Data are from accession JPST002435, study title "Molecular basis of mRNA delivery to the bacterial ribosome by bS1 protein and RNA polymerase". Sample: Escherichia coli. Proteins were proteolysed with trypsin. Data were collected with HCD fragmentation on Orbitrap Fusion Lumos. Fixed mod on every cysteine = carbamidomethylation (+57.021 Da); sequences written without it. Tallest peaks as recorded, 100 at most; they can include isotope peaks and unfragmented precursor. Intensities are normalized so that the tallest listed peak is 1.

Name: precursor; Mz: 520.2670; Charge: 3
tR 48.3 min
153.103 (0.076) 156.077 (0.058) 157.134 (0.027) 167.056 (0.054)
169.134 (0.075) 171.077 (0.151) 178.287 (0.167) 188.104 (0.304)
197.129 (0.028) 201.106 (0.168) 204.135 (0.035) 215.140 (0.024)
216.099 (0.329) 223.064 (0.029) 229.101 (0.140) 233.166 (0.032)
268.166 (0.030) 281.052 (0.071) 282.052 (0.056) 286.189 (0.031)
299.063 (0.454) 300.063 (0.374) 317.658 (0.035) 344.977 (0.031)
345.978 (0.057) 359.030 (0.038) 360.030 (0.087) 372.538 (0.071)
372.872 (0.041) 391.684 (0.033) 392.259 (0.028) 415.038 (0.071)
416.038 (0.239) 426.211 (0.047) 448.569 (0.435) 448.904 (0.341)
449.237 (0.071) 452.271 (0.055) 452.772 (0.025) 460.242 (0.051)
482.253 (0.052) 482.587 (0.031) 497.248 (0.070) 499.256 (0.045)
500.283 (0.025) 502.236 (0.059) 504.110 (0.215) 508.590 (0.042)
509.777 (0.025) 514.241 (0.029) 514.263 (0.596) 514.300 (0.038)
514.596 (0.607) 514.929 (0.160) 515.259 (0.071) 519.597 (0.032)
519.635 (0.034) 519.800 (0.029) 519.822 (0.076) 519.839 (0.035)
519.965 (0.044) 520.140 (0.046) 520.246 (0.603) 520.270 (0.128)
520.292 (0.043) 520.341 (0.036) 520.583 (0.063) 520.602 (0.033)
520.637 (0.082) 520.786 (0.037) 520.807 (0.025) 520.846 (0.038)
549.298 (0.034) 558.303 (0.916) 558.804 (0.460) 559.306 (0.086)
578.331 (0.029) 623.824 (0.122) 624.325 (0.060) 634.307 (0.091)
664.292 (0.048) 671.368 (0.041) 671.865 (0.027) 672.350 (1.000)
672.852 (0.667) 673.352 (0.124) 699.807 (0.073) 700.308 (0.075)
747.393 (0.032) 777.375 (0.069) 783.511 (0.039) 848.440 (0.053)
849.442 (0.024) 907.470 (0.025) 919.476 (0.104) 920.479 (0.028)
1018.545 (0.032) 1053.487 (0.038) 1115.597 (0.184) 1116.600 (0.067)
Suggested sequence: NTPMPVATLHAVNGH
Confidence in the match: 0.99
Molecular formula: C67H107N21O20S; Theoretical neutral mass: 1557.7722 Da; Cleavages seen: 12 of 14; Protein: Peptide methionine sulfoxide reductase MsrA (msrA, Q8XCG3); Protein's organism: Escherichia coli; Peptide ends: one end was not made by the enzyme; Residues whose order the peaks leave open: V12-G14
Assigned peaks: y1 at 156.077, internal PV-CO at 169.134, a2 at 188.104, internal PV at 197.129, internal PM-CO at 201.106, internal TL at 215.140, b2 at 216.099, internal PM at 229.101, internal PVA at 268.166, y6^2+ at 317.658, y4 at 426.211, y13^3+ at 448.569, y13^3+ M+1 at 448.904, y13^3+ M+2 at 449.237, y9^2+ at 460.242, y14^3+ at 482.253, y14^3+ M+1 at 482.587, y5 at 497.248, y10^2+ at 509.777, precursor-H2O^3+ at 514.263, precursor-H2O^3+ M+1 at 514.596, precursor-H2O^3+ M+2 at 514.929, precursor-H2O^3+ M+3 at 515.259, precursor^3+ at 520.270, y11-H2O^2+ at 549.298, y11^2+ at 558.303, y11^2+ M+1 at 558.804, y11^2+ M+2 at 559.306, y12^2+ at 623.824, y12^2+ M+1 at 624.325, y6 at 634.307, y13^2+ at 672.350, y13^2+ M+1 at 672.852, y13^2+ M+2 at 673.352, y7 at 747.393, y8 at 848.440, y8 M+1 at 849.442, b9-H2O at 907.470, y9 at 919.476, y9 M+1 at 920.479, y10 at 1018.545, y11 at 1115.597, y11 M+1 at 1116.600